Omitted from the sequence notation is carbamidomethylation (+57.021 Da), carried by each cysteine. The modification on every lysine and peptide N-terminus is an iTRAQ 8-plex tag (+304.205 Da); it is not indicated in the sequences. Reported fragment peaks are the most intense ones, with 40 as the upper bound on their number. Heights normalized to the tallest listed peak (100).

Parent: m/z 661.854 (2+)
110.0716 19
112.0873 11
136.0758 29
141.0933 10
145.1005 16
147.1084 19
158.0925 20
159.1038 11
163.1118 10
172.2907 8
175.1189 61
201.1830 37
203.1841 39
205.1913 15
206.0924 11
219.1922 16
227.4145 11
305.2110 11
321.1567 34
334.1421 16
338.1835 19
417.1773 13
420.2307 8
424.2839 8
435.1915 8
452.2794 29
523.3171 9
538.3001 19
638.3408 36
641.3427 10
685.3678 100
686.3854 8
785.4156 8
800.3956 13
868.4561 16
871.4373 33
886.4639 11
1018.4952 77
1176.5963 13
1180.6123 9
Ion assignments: 112.0873 R-NH3 immonium; 136.0758 Y immonium; 158.0925 y1-NH3; 175.1189 y1; 305.2110 cleaved tag; 321.1567 y2-NH3; 334.1421 internal ADF; 338.1835 y2; 424.2839 a1; 435.1915 internal ADFT; 452.2794 b1; 523.3171 b2; 538.3001 y4; 638.3408 b3; 685.3678 y5; 785.4156 b4; 800.3956 y6; 868.4561 b5-H2O; 871.4373 y7; 886.4639 b5
Proposed sequence: FADFTVYR
Certainty: 0.99
PTMs: only the fixed ones
Monoisotopic mass: 1321.6973 Da
Matched intensity: 58%
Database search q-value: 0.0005
Protein match: Apoptosis antagonizing transcription factor (AATF, A0A8C2RTZ8)
Neutral mass: 1321.693 Da

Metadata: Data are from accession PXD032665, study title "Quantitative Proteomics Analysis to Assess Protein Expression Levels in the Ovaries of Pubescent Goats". This sample is of Capra hircus origin. Conditions of this sample: strain: Anhui white goat; material: ovary; itraq mix: prepubertal and pubertal ovaries. The enzyme used for digestion was trypsin. Measured on Q Exactive HF.